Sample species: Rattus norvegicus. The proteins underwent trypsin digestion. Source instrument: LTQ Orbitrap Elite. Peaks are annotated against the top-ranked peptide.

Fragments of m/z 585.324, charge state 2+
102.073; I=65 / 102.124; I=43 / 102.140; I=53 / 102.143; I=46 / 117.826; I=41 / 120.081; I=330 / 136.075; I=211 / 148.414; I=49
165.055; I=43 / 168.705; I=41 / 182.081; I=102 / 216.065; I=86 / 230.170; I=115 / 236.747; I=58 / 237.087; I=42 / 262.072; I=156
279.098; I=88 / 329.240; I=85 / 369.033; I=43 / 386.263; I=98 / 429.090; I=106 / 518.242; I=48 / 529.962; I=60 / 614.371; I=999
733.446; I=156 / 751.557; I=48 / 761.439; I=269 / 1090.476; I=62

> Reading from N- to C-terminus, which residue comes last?
It is tyrosine (Y).

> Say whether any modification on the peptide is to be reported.
Yes. To report: a TMT 6/10/11-plex tag on the N-terminus.

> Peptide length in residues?
It contains 8 residues.

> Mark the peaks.
182.081 [y1] | 329.240 [b1] | 386.263 [b2] | 614.371 [b4] | 761.439 [b5] | 279.098 [y2-NH3] | 733.446 [a5] | 120.081 [F immonium] | 136.075 [Y immonium] | 230.170 [intact tag]

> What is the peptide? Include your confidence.
(tmt)-VGIDFLNY
Est. probability: 99%
Other possibilities: none found